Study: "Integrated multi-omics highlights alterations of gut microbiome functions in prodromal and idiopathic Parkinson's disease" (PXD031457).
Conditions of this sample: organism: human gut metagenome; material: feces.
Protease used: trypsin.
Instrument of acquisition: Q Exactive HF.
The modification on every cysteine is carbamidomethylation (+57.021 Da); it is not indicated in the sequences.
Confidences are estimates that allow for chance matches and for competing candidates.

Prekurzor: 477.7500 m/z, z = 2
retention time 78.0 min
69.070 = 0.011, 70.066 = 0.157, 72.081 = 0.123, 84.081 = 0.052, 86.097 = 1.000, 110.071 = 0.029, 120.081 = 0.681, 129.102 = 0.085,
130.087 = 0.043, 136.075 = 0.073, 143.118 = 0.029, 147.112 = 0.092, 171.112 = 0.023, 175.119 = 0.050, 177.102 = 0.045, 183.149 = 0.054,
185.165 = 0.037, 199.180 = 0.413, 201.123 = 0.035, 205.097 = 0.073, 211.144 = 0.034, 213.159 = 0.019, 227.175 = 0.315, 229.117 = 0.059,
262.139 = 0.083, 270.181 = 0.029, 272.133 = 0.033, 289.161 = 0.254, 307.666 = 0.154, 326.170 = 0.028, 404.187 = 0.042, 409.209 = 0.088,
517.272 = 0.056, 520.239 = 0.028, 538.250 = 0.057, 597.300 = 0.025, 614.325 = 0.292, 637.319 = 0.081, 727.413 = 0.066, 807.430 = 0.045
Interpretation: FGIVEFDK
Conf.: 99%
Molecular formula: C46H67N9O13
Precursor mass error: -0.4 ppm
Intensity explained: 57%
Backbone bonds with an ion: 7 of 7
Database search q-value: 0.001
Measured neutral mass: 953.485 Da
Ion assignments: 72.081: immonium V, 84.081: immonium K-17, 86.097: immonium L/I, 120.081: immonium F, 129.102: y1-18, 130.087: y1-17, 143.118: internal GI-28, 147.112: y1, 171.112: internal GI, 177.102: a2, 185.165: internal IV-28, 201.123: internal VE-28, 205.097: b2, 213.159: internal IV, 229.117: internal VE, 262.139: y2, 270.181: internal GIV, 409.209: y3, 520.239: y4-18, 538.250: y4, 637.319: y5, 807.430: y7